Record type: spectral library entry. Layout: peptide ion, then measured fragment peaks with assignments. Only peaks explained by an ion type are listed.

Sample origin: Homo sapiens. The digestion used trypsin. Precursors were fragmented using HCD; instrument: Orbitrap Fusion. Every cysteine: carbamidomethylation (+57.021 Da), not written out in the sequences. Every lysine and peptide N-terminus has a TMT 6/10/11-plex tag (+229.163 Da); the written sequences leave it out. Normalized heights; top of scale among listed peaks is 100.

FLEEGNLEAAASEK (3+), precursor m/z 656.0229
120.080; 17 = imm. F / 143.081; 8 = int AA / 172.072; 13 = int GN / 230.170; 48 = tag ion / 243.134; 12 = int LE
376.275; 54 = y1 / 377.238; 10 = b1 / 490.321; 24 = b2 / 505.316; 27 = y2 / 592.349; 55 = y3
619.363; 38 = b3 / 645.375; 5 = y4-H2O / 663.388; 35 = y4 / 734.426; 26 = y5 / 748.405; 31 = b4
891.475; 19 = a6 / 901.460; 4 = b6-H2O / 902.445; 6 = b6-NH3 / 919.470; 100 = b6 / 934.509; 8 = y7
1032.554; 14 = b7 / 1161.597; 7 = b8
Probability: 99%

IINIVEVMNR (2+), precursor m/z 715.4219
158.092; 5 = y1-NH3 / 175.118; 32 = y1 / 228.133; 13 = int IN / 230.169; 100 = tag ion / 272.134; 16 = y2-NH3
289.161; 7 = y2 / 315.258; 38 = a1 / 341.218; 8 = int INI / 343.254; 45 = b1 / 403.176; 7 = y3-NH3
420.202; 6 = y3 / 456.337; 14 = b2 / 519.271; 24 = y4 / 570.380; 41 = b3 / 648.310; 8 = y5
655.464; 5 = a4 / 683.463; 30 = b4 / 706.905; 10 = precursor-NH3 2+ / 747.376; 10 = y6 / 782.531; 14 = b5
860.458; 11 = y7 / 911.573; 41 = b6 / 974.507; 26 = y8 / 1010.638; 14 = b7 / 1087.589; 38 = y9
Probability: 99%

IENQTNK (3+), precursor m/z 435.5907
230.170; 100 = tag ion / 315.258; 16 = a1 / 343.254; 39 = b1 / 376.275; 39 = y1 / 444.304; 8 = a2
472.296; 43 = b2 / 490.318; 53 = y2 / 558.348; 6 = a3 / 586.337; 26 = b3 / 591.366; 17 = y3
686.405; 6 = a4 / 714.395; 10 = b4
Probability: 99%

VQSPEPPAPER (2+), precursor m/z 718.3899
158.092; 6 = y1-NH3 / 175.118; 40 = y1 / 227.102; 12 = int PE / 230.169; 83 = tag ion / 266.149; 10 = int PPA
301.243; 24 = a1 / 329.238; 26 = b1 / 384.187; 18 = y3-NH3 / 401.210; 8 = y3 / 457.297; 28 = b2
516.331; 7 = a3 / 544.329; 23 = b3 / 569.304; 6 = y5 / 649.328; 21 = y6-NH3 / 666.355; 100 = y6
709.387; 10 = precursor-H2O 2+ / 742.427; 18 = a5 / 770.423; 48 = b5 / 892.451; 20 = y8 / 979.474; 13 = y9
1035.560; 10 = b8 / 1090.503; 8 = y10-NH3 / 1107.537; 18 = y10
Probability: 99%

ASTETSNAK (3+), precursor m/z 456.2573
202.082; 9 = int SN / 230.170; 75 = tag ion / 273.212; 6 = a1 / 301.207; 19 = b1 / 370.230; 6 = b2-H2O
376.275; 100 = y1 / 388.240; 29 = b2 / 429.303; 7 = y2-H2O / 447.313; 70 = y2 / 461.292; 19 = a3
471.276; 32 = b3-H2O / 489.286; 60 = b3 / 544.328; 32 = y3-NH3 / 561.355; 42 = y3 / 590.333; 29 = a4
618.328; 80 = b4 / 631.359; 23 = y4-NH3 / 648.382; 15 = y4 / 691.379; 9 = a5 / 701.365; 19 = b5-H2O
719.375; 17 = b5 / 778.408; 6 = a6 / 788.395; 8 = b6-H2O / 806.410; 8 = b6
Probability: 99%